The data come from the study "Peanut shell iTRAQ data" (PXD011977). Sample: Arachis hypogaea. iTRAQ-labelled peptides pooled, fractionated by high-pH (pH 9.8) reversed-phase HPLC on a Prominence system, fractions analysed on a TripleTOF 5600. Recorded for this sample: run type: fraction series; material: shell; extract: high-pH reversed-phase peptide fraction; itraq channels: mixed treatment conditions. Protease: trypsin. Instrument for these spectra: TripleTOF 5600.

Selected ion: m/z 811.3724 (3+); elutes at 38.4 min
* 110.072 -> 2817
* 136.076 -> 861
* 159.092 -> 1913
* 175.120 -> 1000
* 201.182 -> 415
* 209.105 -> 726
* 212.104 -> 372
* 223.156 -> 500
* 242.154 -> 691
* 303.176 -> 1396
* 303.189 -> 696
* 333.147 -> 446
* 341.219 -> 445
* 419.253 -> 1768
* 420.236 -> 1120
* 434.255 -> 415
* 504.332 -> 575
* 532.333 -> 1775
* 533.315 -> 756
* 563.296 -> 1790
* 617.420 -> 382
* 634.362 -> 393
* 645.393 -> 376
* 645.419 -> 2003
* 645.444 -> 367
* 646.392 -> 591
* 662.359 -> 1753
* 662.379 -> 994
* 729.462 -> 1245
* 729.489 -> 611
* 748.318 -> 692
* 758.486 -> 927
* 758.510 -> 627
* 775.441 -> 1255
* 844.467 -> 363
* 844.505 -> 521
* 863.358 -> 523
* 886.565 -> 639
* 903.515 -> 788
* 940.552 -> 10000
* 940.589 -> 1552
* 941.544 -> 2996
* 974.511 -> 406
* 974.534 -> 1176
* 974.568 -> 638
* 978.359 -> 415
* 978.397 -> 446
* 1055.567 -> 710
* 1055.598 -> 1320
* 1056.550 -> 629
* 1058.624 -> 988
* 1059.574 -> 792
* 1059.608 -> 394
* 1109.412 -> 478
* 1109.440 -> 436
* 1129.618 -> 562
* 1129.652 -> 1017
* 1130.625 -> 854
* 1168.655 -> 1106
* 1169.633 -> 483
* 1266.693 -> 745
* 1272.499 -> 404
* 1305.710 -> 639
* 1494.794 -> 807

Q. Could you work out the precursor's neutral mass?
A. Take the m/z, subtract 1.00728, multiply what remains by 3, and you get 2431.095 Da.

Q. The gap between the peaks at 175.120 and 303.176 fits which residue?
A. The distance between the peaks is 128.056, which fits the residue mass of glutamine (Q), 128.059.

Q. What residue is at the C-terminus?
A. Arginine [R].

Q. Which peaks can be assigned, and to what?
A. 175.120: y1; 303.176: y2; 748.318: y6; 863.358: y7; 978.359: y8; 1109.412: y9; 1272.499: y10; 434.255: b1; 563.296: b2; 662.359: b3; 775.441: b4; 903.515: b5; 974.534: b6; 634.362: a3; 341.219: VIQ internal; 136.076: immonium Y; 159.092: immonium W

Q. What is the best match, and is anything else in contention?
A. [iTRAQ8plex]-EEVIQAWYMDDSNEDQR (confidence 0.99)